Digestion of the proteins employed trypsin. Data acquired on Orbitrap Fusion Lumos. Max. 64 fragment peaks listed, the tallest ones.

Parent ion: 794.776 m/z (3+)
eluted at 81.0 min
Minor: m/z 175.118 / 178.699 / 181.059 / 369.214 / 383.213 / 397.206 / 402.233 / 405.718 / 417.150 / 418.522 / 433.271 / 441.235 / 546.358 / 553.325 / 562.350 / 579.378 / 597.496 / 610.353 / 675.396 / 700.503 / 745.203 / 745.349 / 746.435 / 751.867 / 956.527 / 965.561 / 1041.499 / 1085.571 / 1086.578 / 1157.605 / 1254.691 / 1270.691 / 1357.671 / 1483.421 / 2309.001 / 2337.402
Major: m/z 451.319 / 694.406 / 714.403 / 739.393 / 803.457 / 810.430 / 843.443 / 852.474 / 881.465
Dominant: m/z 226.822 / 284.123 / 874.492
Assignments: 284.123: internal PAD | 397.206: internal PADL | 433.271: b1 | 451.319: y1 | 546.358: b2 | 562.350: y2-NH3 | 579.378: y2 | 675.396: b3 | 694.406: y3 | 746.435: b4 | 803.457: b5 | 810.430: y13-NH3^2 | 852.474: y5 | 874.492: b6 | 965.561: y6 | 1157.605: b9 | 1270.691: b10
Top candidate: [+304.2071]-QIEAGAPADLFISADQK[+304.2071] 0.99
Mods: a TMTpro tag on the N-terminus and a TMTpro tag on K17; Calculated mass: 2381.3088 Da; Matched intensity: 45%; Observed mass: 2381.306 Da